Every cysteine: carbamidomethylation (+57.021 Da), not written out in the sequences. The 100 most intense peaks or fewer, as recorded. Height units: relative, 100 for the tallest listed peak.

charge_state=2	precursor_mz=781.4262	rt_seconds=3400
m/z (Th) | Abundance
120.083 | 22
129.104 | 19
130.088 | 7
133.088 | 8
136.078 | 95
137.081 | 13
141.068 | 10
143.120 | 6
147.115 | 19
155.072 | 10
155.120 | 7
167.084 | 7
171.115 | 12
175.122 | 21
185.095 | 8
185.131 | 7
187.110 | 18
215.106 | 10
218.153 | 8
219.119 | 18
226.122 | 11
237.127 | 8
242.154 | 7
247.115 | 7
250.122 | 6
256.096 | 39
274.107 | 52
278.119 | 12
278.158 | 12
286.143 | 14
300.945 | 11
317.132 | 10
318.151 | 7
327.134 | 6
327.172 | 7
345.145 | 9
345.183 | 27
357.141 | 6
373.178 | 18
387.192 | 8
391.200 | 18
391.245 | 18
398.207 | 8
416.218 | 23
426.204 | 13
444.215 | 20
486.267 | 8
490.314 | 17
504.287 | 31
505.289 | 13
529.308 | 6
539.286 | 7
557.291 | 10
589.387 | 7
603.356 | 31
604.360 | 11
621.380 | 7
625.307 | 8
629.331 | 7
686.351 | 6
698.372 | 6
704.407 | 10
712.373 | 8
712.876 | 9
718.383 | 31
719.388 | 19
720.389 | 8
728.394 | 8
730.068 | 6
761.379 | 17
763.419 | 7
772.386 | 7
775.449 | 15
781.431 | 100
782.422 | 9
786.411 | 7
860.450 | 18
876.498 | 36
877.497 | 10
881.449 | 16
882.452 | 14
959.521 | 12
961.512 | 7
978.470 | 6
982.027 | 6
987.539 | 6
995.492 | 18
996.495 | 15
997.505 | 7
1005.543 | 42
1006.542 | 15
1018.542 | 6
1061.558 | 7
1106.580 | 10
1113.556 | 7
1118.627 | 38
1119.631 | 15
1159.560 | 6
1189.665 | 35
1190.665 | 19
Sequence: GTDVALETADVVLMK (99%)
Modified residues: none | Formula: C67H116N16O24S | Monoisotopic mass: 1560.8069 Da | Observed mass: 1560.838 Da | Order taken from the database: G1-D3
Labelled peaks:
147.115 y1
278.158 y2
391.245 y3
490.314 y4
589.387 y5
704.407 y6
775.449 y7
876.498 y8
1005.543 y9
1118.627 y10
1189.665 y11
274.107 b3
373.178 b4
444.215 b5
686.351 b7
129.104 y1-H2O
130.088 y1-NH3
987.539 y9-H2O
141.068 b2-H2O
256.096 b3-H2O
426.204 b5-H2O
539.286 b6-H2O
345.183 a4
416.218 a5
286.143 internal DVA
387.192 internal TDVA
877.497 y8 isotope
1006.542 y9 isotope
1119.631 y10 isotope
1190.665 y11 isotope

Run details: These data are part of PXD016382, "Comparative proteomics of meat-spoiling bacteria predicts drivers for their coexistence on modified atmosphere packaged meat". Sample details: material: bacterial cells; medium: meat simulation medium; time: exponential growth phase. The digest was prepared with trypsin. Fragment spectra were generated by HCD and measured on Q Exactive HF-X.